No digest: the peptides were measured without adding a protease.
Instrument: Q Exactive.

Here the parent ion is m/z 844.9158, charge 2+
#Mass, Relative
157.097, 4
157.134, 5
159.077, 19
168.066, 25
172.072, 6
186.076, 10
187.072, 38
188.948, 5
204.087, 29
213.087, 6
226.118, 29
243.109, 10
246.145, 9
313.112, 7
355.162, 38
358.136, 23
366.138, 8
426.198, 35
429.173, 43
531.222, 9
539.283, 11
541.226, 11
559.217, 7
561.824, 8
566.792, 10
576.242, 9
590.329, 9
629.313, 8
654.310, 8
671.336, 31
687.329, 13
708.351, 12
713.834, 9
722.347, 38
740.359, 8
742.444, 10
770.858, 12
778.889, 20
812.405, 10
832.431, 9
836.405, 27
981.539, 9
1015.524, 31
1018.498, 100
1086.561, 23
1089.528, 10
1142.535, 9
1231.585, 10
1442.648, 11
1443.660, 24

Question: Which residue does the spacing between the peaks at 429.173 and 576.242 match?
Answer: The spacing comes out at 147.069. That corresponds to phenylalanine (F), residue mass 147.068.

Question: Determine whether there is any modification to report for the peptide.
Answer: None to report.

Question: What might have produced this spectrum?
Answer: DAGNAFKKADPQEAIN
Chance of being right: 0.99

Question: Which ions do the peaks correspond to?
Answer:
159.077,a2
172.072,int(GN)
187.072,b2
213.087,int(DP)
226.118,int(PQ)
243.109,int(AGN)
246.145,y2
355.162,int(PQE)
358.136,b4
426.198,int(PQEA)
429.173,b5
539.283,int(PQEAI)
559.217,b6-17
576.242,b6
654.310,y6-17
671.336,y6
713.834,b14-17^2
722.347,b14^2
778.889,b15^2
832.431,b8
836.405,prec-17^2
1018.498,b10

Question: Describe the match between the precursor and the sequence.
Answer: With a calculated m/z of 844.9156, the error comes to +0.3 ppm.

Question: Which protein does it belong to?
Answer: Alpha-soluble NSF attachment protein (Napa, Q9DB05, Mus musculus), residues 87 to 102.

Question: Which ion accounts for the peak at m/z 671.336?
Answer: The peak at m/z 671.336 is y6: the last 6 residues (PQEAIN), charge 1+.